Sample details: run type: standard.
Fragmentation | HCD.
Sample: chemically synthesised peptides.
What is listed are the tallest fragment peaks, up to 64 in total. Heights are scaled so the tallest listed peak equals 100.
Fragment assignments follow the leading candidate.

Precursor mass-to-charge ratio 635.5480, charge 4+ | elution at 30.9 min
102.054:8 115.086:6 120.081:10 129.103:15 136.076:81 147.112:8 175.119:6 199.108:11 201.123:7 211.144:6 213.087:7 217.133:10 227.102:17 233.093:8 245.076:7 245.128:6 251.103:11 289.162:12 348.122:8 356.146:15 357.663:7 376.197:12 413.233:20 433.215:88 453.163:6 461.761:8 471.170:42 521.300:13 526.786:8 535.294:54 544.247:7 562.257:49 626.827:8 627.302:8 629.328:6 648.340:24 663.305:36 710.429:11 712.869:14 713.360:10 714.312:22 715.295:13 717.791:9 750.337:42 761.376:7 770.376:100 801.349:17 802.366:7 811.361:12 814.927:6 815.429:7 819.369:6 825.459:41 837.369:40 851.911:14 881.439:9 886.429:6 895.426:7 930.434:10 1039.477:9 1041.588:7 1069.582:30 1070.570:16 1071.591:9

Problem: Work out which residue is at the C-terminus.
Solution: R, arginine.

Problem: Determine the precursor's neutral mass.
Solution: The neutral mass is 2538.163 Da, from (m/z − 1.00728) × 4.

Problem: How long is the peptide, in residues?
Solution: Number of residues: 23.

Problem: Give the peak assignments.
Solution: 102.054: immonium E, 120.081: immonium F, 136.076: immonium Y, 175.119: y1, 199.108: internal PE-CO, 211.144: internal PL, 213.087: internal DP, 217.133: internal PF-CO, 227.102: internal PE, 233.093: internal YS-H2O, 245.076: internal ED, 245.128: internal PF, 251.103: internal YS, 289.162: y3, 356.146: internal PEE, 376.197: y4, 413.233: b7++, 433.215: y5, 453.163: internal DYSS, 461.761: b8++, 471.170: internal PEED, 526.786: b9-NH3++, 535.294: b9++, 544.247: y6-H2O, 562.257: y6, 648.340: b11++, 663.305: y7, 710.429: b6, 712.869: b12++, 715.295: internal PFPEED, 750.337: y8, 761.376: b13-H2O++, 770.376: b13++, 819.369: y9-H2O, 825.459: b7, 837.369: y9, 851.911: b14++, 886.429: b15-H2O++, 895.426: b15++, 930.434: b16-NH3++, 1041.588: a9, 1069.582: b9

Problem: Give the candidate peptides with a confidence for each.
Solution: RKSPLQDPFPEEDYSSTEGSGGR (confidence 99%)

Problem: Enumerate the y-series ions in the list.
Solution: y1, y3, y4, y5, y6, y7, y8 and y9.